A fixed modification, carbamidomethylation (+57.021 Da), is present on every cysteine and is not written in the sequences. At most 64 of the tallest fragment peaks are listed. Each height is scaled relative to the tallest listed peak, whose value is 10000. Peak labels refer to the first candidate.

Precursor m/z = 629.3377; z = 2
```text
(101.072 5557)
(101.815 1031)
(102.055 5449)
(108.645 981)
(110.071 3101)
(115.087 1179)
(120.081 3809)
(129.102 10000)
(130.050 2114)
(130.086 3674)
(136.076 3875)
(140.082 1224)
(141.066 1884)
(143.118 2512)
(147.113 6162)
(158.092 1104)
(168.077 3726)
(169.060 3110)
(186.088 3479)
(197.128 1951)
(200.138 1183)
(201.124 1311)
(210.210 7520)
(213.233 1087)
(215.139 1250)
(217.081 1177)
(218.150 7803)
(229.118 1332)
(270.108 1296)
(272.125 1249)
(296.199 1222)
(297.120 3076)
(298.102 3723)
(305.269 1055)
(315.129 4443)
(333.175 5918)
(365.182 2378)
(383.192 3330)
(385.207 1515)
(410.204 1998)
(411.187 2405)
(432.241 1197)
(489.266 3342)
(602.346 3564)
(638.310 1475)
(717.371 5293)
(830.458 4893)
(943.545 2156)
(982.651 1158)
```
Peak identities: y1-H2O (129.102); y2 (218.150); y1 (147.113); y3 (333.175); a1 (101.072); immonium E (102.055); y7 (717.371); y8 (830.458); b3 (315.129); b2-H2O (168.077); b3-NH3 (298.102); y1-NH3 (130.086); y6 (602.346); b2 (186.088); y5 (489.266); b2-NH3 (169.060); b3-H2O (297.120); b4-NH3 (411.187); y9 (943.545); b4-H2O (410.204); internal DLGV (385.207); b6-H2O (638.310); internal ID (229.118); y2-NH3 (201.124); internal GVD (272.125); y4 (432.241); y2-H2O (200.138); a2 (158.092)
Possible peptides:
1. QGEIIDLGVDAK (0.99)
Source protein: Protein RecA (recA, Q0KE78)
Protein's organism: Cupriavidus necator
Order not shown by the fragments: Q1-G2

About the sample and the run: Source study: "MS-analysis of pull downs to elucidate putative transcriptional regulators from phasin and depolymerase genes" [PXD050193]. The sample originates from Cupriavidus necator H16. Sample conditions: strain: Re2058/pCB113 (derived from H16); material: promoter pull-down eluate from crude protein extract; medium: mineral salts medium with canola oil and urea; treatment: promoter DNA pull-down. Proteins were proteolysed with trypsin. The instrument used was Q Exactive HF. Fragments with a clear isotope pattern were recalculated as singly charged ions.